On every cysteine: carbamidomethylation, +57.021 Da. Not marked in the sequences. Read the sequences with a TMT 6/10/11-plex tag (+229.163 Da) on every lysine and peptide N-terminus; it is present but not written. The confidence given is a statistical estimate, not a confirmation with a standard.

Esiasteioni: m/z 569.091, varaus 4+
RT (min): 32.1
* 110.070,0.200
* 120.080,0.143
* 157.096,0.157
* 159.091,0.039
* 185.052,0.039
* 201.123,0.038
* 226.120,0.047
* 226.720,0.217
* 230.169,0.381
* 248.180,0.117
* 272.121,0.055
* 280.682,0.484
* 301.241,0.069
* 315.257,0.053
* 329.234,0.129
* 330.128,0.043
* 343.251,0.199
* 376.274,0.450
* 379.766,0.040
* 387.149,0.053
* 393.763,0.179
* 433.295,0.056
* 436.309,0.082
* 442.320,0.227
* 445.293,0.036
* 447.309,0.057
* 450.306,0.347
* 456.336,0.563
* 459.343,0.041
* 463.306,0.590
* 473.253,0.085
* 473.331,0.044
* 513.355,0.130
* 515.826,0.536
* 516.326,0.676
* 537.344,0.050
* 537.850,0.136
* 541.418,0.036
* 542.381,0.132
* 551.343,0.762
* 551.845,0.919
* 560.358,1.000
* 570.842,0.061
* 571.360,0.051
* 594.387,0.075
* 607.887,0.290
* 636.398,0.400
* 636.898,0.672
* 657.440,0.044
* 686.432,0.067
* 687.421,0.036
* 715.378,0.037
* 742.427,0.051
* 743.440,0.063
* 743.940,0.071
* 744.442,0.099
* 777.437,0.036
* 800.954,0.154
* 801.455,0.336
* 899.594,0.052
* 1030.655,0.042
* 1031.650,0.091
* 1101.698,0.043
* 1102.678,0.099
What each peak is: 376.274 (y1 +K), 463.306 (y2 +S), 560.358 (y3 +P), 280.682 (y3²⁺), 393.763 (b3²⁺ +KQA), 899.594 (b4 +I), 450.306 (b4²⁺), 1030.655 (b5 +M), 515.826 (b5²⁺), 551.343 (b6²⁺ +A), 607.887 (b7²⁺ +I), 636.398 (b8²⁺ +G), 743.440 (b10²⁺ +VD), 800.954 (b11²⁺ +D), 445.293 (y2-H2O), 157.096 (int. GV), 272.121 (int. GVD), 330.128 (int. VDD), 387.149 (int. GVDD), 230.169 (cleaved tag), 516.326 (b5²⁺+i), 551.845 (b6²⁺+i), 743.940 (b10²⁺+i), 744.442 (b10²⁺+2i)
Interpretation: KQAIMAIGVDDIPSK (99%)
Modified residues: only the fixed ones
Monoisotopic mass: 2272.3433 Da
Matched intensity: 63%
Bonds covered: 11 of 14
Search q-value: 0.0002
Stretches of unproven order: K1-A3, V9-D10

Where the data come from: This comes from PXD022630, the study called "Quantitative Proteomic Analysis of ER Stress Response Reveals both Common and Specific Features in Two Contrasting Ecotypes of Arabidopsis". The sample was taken from Arabidopsis thaliana. Conditions of this sample: material: whole seedlings. The digestion used trypsin. Fragmentation was carried out by HCD, with Q Exactive as the instrument.